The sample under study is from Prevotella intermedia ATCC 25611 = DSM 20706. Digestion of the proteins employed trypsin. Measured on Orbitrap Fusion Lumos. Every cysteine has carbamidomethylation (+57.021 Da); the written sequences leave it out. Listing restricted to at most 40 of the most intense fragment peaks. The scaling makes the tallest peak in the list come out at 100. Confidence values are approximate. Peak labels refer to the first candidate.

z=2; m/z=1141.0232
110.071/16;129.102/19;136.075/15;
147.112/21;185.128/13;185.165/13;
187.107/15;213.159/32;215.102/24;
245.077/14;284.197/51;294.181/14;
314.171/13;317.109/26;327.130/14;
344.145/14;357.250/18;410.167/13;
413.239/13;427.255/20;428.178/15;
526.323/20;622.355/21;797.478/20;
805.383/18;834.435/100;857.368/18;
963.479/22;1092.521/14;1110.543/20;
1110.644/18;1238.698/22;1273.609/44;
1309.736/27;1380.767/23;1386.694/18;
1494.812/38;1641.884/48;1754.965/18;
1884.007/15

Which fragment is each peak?
y1 = 147.11, y2 = 294.18, y5 = 622.36, y7 = 834.44, y8 = 963.48, y9 = 1110.54, y10 = 1273.61, y11 = 1386.69, b3 = 317.11, y1-H2O = 129.10, PDN internal = 327.13, PDNT internal = 428.18, immonium Y = 136.08

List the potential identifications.
#1 SNDEQGTYIYFEPDNTLFK - confident

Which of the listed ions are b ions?
b3.

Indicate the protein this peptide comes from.
DNA topoisomerase (ATP-hydrolyzing) (CTI16_00075, A0AAJ3RI08), residues 160 to 178 (other genes whose proteins hold it: 7).